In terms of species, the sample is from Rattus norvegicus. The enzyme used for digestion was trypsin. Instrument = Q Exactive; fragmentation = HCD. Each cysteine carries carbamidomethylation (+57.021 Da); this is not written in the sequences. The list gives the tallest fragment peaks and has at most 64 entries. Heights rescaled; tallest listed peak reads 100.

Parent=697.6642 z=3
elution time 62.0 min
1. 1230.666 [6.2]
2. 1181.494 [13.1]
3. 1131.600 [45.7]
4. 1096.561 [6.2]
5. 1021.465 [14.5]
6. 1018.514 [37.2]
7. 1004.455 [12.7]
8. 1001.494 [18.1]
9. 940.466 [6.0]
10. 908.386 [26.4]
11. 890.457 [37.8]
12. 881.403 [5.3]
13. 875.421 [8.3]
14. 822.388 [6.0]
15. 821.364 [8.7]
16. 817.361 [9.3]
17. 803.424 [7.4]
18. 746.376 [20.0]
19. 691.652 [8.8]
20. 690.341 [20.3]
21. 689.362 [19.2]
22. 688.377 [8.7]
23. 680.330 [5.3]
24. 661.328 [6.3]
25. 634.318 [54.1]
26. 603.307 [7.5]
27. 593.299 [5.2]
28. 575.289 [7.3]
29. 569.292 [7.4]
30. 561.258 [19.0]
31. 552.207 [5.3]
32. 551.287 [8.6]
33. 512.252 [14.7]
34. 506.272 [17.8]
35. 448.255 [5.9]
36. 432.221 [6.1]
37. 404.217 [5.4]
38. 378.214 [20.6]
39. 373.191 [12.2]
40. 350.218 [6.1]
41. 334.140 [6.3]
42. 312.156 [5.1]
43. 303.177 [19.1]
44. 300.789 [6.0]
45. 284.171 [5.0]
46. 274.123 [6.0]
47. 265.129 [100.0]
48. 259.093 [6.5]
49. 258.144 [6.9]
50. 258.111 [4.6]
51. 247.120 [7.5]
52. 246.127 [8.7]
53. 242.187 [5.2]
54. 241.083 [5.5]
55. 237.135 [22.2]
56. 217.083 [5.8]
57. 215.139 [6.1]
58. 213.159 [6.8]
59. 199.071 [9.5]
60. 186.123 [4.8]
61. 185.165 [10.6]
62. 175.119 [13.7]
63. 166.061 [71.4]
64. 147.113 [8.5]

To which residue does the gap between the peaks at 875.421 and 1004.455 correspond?
The distance between the peaks is 129.034, which fits the residue mass of glutamate (E), 129.043.

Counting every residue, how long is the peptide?
It contains 17 residues.

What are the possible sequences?
ESLKELEEEEEGKEEQR
Assignment confidence: confident, 99%

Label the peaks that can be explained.
175.119 = y1; 303.177 = y2; 432.221 = y3; 561.258 = y4; 689.362 = y5; 746.376 = y6; 875.421 = y7; 1004.455 = y8; 817.361 = y13^2; 881.403 = y14^2; 217.083 = b2; 199.071 = b2-H2O; 312.156 = b3-H2O; 569.292 = b5-H2O; 940.466 = b8-H2O; 821.364 = b14-H2O^2; 691.652 = parent-H2O^3